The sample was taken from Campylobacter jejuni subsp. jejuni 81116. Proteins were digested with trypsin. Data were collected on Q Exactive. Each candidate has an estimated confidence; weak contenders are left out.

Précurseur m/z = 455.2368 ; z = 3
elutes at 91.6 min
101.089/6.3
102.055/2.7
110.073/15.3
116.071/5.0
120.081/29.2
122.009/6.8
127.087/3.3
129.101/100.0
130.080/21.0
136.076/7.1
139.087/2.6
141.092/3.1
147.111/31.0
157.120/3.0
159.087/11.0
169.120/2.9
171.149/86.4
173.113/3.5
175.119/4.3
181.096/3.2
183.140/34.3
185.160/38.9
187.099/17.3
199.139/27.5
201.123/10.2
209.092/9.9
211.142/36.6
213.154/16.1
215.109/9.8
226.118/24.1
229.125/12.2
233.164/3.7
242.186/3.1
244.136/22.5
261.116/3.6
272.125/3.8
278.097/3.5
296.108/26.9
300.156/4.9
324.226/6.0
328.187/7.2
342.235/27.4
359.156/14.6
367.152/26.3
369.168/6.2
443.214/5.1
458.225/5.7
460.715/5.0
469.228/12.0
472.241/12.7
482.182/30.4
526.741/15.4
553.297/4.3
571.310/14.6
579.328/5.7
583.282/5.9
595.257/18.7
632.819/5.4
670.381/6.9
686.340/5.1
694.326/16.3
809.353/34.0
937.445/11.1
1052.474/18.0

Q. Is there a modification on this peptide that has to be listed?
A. Yes. The peptide carries the following: methylthio (MMTS) blocking on C11.

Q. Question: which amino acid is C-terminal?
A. Lysine, K.

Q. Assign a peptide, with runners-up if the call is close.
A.
* VVIDKDVIDAC[Methylthio]K	very high

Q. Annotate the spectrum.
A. y1-H2O 129.101; y1 147.111; a2 171.149; y2-H2O 278.097; y2 296.108; int(IDA) 300.156; int(VID) 328.187; int(DKD) 359.156; y3 367.152; int(DVID) 443.214; int(DKDV) 458.225; y8-NH3++ 460.715; y8++ 469.228; int(IDKD) 472.241; y9++ 526.741; y10++ 583.282; y5 595.257; y11++ 632.819; b6 670.381; y6 694.326; y7 809.353; y8 937.445; y9 1052.474